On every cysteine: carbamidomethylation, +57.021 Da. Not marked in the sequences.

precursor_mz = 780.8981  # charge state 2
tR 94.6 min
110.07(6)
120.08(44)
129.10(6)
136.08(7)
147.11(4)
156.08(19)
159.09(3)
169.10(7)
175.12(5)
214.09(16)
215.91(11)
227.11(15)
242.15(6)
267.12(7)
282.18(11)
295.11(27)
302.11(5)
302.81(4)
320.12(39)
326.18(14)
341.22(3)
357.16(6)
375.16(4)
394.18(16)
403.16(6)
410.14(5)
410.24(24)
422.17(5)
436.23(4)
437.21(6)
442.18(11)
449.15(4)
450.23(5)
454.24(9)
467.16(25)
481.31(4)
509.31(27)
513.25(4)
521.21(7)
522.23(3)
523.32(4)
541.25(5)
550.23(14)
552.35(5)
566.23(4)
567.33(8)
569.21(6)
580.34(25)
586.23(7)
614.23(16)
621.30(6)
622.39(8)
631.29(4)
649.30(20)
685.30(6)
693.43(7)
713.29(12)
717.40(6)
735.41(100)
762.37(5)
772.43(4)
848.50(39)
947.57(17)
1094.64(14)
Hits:
1) GDFM[+15.9949]FVIPALQVAH (confidence 99%)
Monoisotopic mass: 1559.7806 Da | Mass error: +0.6 ppm | Share of listed intensity explained: 80% | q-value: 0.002 | Observed mass: 1559.782 Da | Termini: one end was not made by the enzyme | Order not shown by the fragments: G1-F3, P8-A9
Matched peaks:
110.07  imm. H
120.08  imm. F
156.08  y1
169.10  PA internal
227.11  y2
242.15  LQ internal
267.12  FM[+15.9949]-CO internal
282.18  IPA internal
295.11  FM[+15.9949] internal
302.11  b3-H2O
320.12  b3
326.18  y3
341.22  LQV internal
394.18  M[+15.9949]FV internal
403.16  b4-CH4SO
410.14  DFM[+15.9949] internal
410.24  PALQ internal
436.23  y4-H2O
437.21  y4-NH3
442.18  FM[+15.9949]F internal
449.15  b4-H2O
454.24  y4
467.16  b4
509.31  PALQV internal
541.25  FM[+15.9949]FV internal
550.23  b5-CH4SO
567.33  y5
580.34  PALQVA internal
586.23  a5
614.23  b5
649.30  b6-CH4SO
685.30  a6
713.29  b6
735.41  y7
848.50  y8
947.57  y9
1094.64  y10

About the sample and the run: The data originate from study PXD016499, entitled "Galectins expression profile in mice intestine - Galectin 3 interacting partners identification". Organism: Mus musculus. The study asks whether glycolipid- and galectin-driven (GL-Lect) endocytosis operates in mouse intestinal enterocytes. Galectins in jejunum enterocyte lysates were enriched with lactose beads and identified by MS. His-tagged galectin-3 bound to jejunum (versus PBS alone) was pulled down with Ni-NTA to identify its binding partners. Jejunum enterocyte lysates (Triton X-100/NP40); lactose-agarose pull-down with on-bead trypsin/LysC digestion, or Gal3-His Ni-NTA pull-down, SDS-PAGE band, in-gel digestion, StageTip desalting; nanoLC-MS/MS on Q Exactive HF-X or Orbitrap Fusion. Sample details: strain: C57BL/6; material: jejunum enterocytes. Enzymatic digestion was performed using trypsin. Fragmentation = HCD.